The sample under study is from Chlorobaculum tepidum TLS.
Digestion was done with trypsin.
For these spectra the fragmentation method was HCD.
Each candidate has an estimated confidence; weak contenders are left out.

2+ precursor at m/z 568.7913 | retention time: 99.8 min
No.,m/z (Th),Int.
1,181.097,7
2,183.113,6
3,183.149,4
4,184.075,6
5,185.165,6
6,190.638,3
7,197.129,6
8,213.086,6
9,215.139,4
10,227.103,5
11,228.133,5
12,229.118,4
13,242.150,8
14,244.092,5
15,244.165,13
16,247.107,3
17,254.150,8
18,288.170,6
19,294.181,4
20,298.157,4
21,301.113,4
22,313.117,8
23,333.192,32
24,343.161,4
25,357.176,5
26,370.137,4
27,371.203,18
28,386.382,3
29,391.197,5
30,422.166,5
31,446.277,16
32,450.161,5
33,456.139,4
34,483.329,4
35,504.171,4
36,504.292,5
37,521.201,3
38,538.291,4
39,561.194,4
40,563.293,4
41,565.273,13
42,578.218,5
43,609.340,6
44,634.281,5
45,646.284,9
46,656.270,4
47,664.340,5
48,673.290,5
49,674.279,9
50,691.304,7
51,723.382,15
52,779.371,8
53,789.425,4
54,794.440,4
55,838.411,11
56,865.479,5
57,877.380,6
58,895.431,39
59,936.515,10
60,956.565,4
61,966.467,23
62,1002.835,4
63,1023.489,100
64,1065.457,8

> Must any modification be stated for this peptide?
No, there is none to report.

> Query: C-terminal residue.
Lysine [K].

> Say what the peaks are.
242.150 is b3 | 244.092 is internal AGD | 301.113 is internal GAGD | 333.192 is y2 | 391.197 is internal NYL | 446.277 is y3 | 450.161 is internal GDNY | 609.340 is y4 | 673.290 is b7-H2O | 674.279 is b7-NH3 | 691.304 is b7 | 723.382 is y5 | 838.411 is y6 | 895.431 is y7 | 966.467 is y8 | 1023.489 is y9

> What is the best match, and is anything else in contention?
IGAGDNYLWK
Confidence: 99%

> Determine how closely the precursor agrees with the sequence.
The calculated m/z comes out at 568.7904, for an error of +1.6 ppm.

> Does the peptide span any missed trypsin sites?
No missed sites.

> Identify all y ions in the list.
y2, y3, y4, y5, y6, y7, y8 and y9.

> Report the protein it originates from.
Zeta-carotene desaturase (CT1414, Q8KCK1), residues 71 to 80.